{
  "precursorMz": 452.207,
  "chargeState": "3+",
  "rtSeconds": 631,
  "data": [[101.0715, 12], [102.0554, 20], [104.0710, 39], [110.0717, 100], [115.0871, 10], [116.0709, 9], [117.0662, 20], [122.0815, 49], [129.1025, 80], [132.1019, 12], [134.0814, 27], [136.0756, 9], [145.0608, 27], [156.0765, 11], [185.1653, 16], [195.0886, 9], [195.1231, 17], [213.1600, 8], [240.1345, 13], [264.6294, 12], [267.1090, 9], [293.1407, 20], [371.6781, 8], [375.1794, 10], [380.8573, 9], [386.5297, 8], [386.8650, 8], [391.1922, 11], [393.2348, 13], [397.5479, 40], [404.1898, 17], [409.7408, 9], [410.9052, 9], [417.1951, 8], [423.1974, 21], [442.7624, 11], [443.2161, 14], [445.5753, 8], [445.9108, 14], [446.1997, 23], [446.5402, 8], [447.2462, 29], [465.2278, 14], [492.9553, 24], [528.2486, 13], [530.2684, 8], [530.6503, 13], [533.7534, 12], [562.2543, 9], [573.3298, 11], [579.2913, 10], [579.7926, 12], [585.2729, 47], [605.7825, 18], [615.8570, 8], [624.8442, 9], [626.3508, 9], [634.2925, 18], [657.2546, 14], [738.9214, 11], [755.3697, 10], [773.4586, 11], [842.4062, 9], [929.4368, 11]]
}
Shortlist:
1) SGSGHSSGLGHRES | 99%
Calculated monoisotopic mass: 1353.6022 Da
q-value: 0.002
Protein match: Hornerin (HRNR, Q86YZ3)
Observed mass: 1353.599 Da
Fragment matches:
110.0717: Imm-H
585.2729: y5
145.0608: b2
446.1997: p-H2O(3+)
423.1974: y13(3+)
102.0554: Imm-E
293.1407: y5(2+)
117.0662: a2
605.7825: y12(2+)
634.2925: y13(2+)
404.1898: y12(3+)
465.2278: y9(2+)
657.2546: b8
528.2486: y4
264.6294: y4(2+)
533.7534: y10(2+)
929.4368: y9
391.1922: y3
375.1794: y11(3+)
755.3697: y7
842.4062: y8
446.5402: p-NH3(3+)

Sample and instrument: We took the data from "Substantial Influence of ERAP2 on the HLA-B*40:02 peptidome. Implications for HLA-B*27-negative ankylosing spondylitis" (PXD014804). Taxonomy: Homo sapiens. The sample: strain: HMy2.C1R transfected with HLA-B*40:02; material: B lymphoblastoid cells; extract: HLA class I-bound peptides (W6/32 immunoaffinity, acid elution). Data were acquired on peptides that had not been treated with a protease. Fragment spectra were generated by HCD and measured on Q Exactive.